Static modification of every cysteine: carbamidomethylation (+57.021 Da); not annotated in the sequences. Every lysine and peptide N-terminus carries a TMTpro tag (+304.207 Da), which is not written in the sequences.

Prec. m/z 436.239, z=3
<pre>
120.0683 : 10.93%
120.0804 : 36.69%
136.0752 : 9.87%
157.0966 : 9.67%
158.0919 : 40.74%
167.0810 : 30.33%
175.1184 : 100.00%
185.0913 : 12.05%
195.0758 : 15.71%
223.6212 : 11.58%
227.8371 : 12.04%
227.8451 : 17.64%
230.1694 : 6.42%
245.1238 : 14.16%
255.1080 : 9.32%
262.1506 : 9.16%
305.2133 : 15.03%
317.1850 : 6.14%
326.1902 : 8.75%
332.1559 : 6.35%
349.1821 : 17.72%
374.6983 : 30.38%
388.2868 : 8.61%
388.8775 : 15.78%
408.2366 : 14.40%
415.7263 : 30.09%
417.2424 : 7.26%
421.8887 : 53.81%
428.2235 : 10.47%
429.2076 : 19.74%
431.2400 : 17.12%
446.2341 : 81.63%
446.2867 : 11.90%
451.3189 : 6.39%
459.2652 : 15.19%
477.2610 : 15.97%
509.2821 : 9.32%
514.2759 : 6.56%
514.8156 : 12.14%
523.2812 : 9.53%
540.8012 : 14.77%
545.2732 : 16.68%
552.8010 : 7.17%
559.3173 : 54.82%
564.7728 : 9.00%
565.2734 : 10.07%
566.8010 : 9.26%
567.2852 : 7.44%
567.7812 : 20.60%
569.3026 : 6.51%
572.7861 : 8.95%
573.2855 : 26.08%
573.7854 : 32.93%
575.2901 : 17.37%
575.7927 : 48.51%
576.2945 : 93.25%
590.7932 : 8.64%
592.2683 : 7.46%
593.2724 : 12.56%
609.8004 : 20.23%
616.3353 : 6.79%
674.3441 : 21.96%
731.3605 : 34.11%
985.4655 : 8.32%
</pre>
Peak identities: {"157.0966": "int PS-CO", "158.0919": "y1-NH3", "167.0810": "int PS-H2O", "175.1184": "y1", "185.0913": "int PS", "223.6212": "y4++", "245.1238": "y2-NH3", "262.1506": "y2", "305.2133": "intact tag", "317.1850": "b3++", "332.1559": "y3-NH3", "349.1821": "y3", "374.6983": "b4++", "415.7263": "y7++", "428.2235": "y4-H2O", "429.2076": "y4-NH3", "431.2400": "b5++", "446.2341": "y4", "477.2610": "b2", "514.2759": "b7-H2O++", "523.2812": "b7++", "559.3173": "y5", "566.8010": "b8++", "616.3353": "b3-NH3", "674.3441": "y6", "731.3605": "b4-NH3"}
Top candidate: GDRDLPSSR, 99%
Formula: C47[13C]7H92N16[15N]2O19
Calculated monoisotopic mass: 1305.6962 Da
Taxon: Homo sapiens
Order not fixed by the main ion series: G1-D2

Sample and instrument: Sample from Homo sapiens. Recorded for this sample: method: TMTpro 18-plex, Orbitrap HCD MS2. Enzymatic digestion was performed using trypsin. Fragmented using HCD.